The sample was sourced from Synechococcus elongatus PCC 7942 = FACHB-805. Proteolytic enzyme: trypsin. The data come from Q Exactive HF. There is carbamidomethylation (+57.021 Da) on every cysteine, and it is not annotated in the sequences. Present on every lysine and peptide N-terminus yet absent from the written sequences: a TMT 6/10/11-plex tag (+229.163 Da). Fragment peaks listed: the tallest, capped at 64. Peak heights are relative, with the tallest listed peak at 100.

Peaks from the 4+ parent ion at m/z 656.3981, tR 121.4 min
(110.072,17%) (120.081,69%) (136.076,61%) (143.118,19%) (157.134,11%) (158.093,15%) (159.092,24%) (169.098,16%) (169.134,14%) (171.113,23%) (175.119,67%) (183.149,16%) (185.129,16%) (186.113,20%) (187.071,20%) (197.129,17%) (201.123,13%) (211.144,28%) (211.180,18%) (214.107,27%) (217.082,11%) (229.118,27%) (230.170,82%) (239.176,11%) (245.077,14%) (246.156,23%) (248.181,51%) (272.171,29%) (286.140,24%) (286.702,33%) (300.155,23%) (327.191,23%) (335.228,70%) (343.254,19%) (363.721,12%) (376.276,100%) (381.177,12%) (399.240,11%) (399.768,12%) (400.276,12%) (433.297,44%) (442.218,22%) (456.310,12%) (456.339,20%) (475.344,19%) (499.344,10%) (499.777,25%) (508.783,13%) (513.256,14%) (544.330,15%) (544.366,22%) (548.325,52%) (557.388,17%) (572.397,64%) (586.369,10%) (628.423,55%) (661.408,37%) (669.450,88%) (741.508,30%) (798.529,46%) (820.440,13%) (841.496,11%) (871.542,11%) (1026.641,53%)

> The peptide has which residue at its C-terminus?
Lysine, symbol K.

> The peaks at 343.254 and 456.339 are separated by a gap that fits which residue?
Observed 113.085, residue mass 113.084, matched to leucine or isoleucine (L/I).

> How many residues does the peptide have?
Residue count: 21.

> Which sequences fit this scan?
{"LLTALGLDLALADELTTPPVK": 0.99}

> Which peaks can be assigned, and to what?
* 230.170 = intact tag
* 286.140 = internal GLD
* 286.702 = y3^2
* 300.155 = internal DLA
* 335.228 = y4^2
* 343.254 = b1
* 376.276 = y1
* 456.339 = b2
* 475.344 = y2
* 557.388 = b3
* 572.397 = y3
* 628.423 = b4
* 669.450 = y4
* 741.508 = b5
* 798.529 = b6
* 871.542 = y6
* 1026.641 = b8

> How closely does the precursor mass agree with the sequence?
Computed m/z 656.3988, giving -1.1 ppm error.

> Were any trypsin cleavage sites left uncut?
It has none.

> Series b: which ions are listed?
b1, b2, b3, b4, b5, b6 and b8.